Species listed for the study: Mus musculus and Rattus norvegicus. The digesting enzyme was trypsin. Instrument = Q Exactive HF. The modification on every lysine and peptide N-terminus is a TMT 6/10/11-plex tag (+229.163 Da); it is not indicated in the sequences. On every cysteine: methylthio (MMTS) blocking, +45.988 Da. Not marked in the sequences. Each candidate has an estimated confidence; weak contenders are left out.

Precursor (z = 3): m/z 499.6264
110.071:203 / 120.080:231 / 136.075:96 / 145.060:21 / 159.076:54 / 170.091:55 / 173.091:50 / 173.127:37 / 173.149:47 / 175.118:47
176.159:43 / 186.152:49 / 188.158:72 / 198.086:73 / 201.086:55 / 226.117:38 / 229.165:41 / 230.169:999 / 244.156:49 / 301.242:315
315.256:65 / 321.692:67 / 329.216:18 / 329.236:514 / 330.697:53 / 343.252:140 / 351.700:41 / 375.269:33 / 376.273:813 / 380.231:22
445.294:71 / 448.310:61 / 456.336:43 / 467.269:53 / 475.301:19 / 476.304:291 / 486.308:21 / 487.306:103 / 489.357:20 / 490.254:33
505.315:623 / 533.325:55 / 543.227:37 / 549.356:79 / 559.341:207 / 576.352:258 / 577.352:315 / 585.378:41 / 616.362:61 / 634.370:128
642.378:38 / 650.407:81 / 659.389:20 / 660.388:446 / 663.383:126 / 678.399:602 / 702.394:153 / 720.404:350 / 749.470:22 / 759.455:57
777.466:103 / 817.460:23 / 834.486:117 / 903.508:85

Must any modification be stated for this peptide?
No, none to report.

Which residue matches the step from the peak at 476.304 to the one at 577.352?
It works out to 101.048, which fits threonine (T) (residue mass 101.048).

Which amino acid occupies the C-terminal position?
Lysine [K].

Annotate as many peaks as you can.
y1 +K at 376.27; y2 +E at 505.32; y3 +A at 576.35; y4 +S at 663.38; y5 +G at 720.40; b1 +V at 329.24; b2 +F at 476.30; b3 +T at 577.35; b4 +T at 678.40; b5 +V at 777.47; b6 +G at 834.49; y2-H2O at 487.31; y2-H2O^2+ at 244.16; y5-H2O at 702.39; y5-H2O^2+ at 351.70; b3-H2O at 559.34; b4-H2O at 660.39; b5-H2O at 759.46; b7-H2O at 903.51; a1 at 301.24; a2 at 448.31; a3 at 549.36; a4 at 650.41; a5 at 749.47; int GS at 145.06; int SA at 159.08; int AE-CO at 173.09; int AE at 201.09; imm F at 120.08; tag ion at 230.17

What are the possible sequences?
VFTTVGSAEK
ID confidence: 99%

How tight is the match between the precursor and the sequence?
From the calculated m/z, 499.6290, an error of -5.2 ppm follows.

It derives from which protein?
Fatty acid synthase (Fasn, P19096, Mus musculus), residues 1688 to 1697; number of other genes with the same peptide: 1.

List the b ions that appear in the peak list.
b1, b2, b3, b4, b5 and b6.